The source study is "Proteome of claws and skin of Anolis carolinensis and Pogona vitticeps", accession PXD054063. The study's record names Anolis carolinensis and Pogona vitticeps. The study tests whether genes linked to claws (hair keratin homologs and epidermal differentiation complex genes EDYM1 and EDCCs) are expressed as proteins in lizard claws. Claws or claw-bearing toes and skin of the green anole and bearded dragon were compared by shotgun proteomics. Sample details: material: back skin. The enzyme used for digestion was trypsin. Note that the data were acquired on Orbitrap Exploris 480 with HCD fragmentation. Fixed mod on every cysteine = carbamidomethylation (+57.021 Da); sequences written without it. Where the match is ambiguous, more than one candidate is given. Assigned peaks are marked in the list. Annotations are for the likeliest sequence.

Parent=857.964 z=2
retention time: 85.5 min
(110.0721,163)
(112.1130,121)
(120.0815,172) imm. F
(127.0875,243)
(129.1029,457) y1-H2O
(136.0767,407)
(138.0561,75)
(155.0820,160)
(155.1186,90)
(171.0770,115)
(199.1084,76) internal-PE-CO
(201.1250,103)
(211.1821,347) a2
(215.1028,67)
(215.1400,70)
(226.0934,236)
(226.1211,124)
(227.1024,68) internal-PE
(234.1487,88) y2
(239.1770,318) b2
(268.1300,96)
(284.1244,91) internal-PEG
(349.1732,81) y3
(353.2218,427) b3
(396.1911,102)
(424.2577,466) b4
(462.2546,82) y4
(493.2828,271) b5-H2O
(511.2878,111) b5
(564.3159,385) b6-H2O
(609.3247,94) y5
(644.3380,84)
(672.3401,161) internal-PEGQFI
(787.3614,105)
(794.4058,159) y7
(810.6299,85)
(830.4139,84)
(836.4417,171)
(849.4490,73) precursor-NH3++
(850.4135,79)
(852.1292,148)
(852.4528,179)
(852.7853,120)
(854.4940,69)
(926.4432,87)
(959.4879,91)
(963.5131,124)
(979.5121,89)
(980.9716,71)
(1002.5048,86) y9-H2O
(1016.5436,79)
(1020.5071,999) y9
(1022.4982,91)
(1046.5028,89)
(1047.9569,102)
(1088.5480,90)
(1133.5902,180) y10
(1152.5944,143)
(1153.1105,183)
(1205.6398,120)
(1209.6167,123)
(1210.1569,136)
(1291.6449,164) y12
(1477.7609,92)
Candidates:
* (+26.02)-VLNASAIPEGQFIDSK	high
Modifications: an acetaldehyde adduct on the N-terminus | Theoretical neutral mass: 1713.8938 Da | Backbone bonds with an ion: 11 of 15 | Measured neutral mass: 1713.913 Da | Residues the ladder does not order: V1-L2, P8-E9, G10-Q11, S15-K16